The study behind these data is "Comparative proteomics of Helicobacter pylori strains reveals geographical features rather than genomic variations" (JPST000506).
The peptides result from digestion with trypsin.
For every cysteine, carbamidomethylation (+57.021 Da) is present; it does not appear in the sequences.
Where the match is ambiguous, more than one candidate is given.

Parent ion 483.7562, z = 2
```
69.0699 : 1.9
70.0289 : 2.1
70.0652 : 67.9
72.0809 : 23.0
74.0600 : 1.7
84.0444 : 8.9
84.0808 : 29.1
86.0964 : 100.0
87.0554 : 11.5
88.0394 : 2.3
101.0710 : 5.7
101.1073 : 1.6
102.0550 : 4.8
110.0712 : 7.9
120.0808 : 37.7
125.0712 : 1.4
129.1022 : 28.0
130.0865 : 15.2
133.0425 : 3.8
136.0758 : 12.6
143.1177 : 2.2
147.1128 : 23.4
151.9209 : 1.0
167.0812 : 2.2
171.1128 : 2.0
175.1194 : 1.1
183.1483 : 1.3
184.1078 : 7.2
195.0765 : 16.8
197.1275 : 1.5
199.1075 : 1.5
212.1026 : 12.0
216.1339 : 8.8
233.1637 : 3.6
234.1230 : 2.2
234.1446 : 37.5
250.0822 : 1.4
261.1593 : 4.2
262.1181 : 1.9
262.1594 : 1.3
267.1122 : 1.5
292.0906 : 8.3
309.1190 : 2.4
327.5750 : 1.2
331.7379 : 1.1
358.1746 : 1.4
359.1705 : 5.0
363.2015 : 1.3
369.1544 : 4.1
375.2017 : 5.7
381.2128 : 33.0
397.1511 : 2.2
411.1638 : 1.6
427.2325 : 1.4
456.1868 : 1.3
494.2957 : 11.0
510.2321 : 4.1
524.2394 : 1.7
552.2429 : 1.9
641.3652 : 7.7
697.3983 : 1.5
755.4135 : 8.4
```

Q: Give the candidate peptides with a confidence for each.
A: {"NPNFLFSK": "firm"}

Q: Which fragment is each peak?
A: imm P 70.0652, imm K-17 84.0808, imm L/I 86.0964, a_1 87.0554, imm K 101.1073, imm F 120.0808, y_1-18 129.1022, y_1-17 130.0865, y_1 147.1128, a_2 184.1078, b_2-17 195.0765, b_2 212.1026, y_2-18 216.1339, internal FL-28 233.1637, internal NF-28 234.1230, y_2 234.1446, internal FL 261.1593, internal NF 262.1181, b_3-17 309.1190, internal PNF 359.1705, y_3-18 363.2015, internal NFL 375.2017, y_3 381.2128, b_4-17 456.1868, y_4 494.2957, y_5 641.3652, y_6 755.4135

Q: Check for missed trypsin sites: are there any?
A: Zero missed sites.

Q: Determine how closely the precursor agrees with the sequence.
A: Referenced to the computed m/z of 483.7558, the error is +0.8 ppm.